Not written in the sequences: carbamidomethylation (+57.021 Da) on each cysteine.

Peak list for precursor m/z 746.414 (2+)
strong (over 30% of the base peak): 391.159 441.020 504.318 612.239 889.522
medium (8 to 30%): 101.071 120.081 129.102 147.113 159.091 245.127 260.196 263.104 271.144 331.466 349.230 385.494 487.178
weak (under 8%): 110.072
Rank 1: FDQIVNGLTPFLK
Confidence: 0.99
Competing matches: none
Modified residues: none
Elemental formula: C71H110N16O19
Backbone bonds with an ion: 6 of 12
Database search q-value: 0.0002
Labelled peaks: 101.071 Imm-Q; 120.081 Imm-F; 129.102 y1-18; 147.113 y1; 245.127 int(PF); 260.196 y2; 263.104 b2; 391.159 b3; 504.318 y4; 889.522 y8

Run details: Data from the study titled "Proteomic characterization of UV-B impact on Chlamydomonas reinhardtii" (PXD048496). In terms of species, the sample is from Chlamydomonas reinhardtii. Sample conditions: material: cells, membrane-enriched pellet; treatment: UV-B; time: 16 h; medium: High Salt Medium. The protein sample was treated with trypsin for digestion. Note that the instrument was Q Exactive HF.